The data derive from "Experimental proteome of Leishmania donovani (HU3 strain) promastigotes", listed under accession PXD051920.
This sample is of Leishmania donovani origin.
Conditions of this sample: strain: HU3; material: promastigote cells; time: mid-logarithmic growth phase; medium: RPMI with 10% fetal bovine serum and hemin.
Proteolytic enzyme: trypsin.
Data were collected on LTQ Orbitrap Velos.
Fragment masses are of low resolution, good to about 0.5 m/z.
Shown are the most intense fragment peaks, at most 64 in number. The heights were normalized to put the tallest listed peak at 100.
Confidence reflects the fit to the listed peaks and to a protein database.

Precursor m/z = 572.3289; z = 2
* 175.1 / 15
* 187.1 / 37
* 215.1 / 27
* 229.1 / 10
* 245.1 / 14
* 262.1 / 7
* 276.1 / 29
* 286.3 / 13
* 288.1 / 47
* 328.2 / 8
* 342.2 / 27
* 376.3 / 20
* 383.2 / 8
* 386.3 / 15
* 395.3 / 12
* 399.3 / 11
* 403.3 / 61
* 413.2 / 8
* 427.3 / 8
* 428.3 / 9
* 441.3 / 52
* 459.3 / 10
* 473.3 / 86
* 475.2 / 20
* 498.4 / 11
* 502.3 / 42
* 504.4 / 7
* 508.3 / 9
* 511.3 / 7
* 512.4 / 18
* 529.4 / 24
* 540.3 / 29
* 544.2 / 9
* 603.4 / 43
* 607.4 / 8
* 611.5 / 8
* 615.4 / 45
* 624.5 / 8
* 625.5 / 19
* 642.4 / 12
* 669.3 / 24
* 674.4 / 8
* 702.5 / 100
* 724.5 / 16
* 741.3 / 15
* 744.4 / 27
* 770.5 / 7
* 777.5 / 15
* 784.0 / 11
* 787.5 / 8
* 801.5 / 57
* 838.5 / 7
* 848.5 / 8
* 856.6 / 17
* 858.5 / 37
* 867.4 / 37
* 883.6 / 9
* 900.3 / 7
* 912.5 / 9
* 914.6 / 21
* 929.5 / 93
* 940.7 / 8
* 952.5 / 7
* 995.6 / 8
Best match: TLANELVDLR
Confidence: 99%
Also possible: -
Precursor error: +12.0 ppm
Intensity explained: 40%
Bond coverage: 8 of 9
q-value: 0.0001
Neutral mass: 1142.643 Da
Order not shown by the fragments: T1-L2
Fragment ions: 929.5 (y8); 403.3 (y3); 288.1 (y2); 615.4 (y5); 502.3 (y4); 187.1 (a2); 858.5 (y7); 744.4 (y6); 215.1 (b2); 529.4 (b5); 856.6 (b8); 724.5 (b7-NH3); 741.3 (b7); 175.1 (y1); 286.3 (b3); 642.4 (b6); 383.2 (b4-NH3); 624.5 (b6-H2O); 838.5 (b8-H2O); 952.5 (b9-NH3); 511.3 (b5-H2O)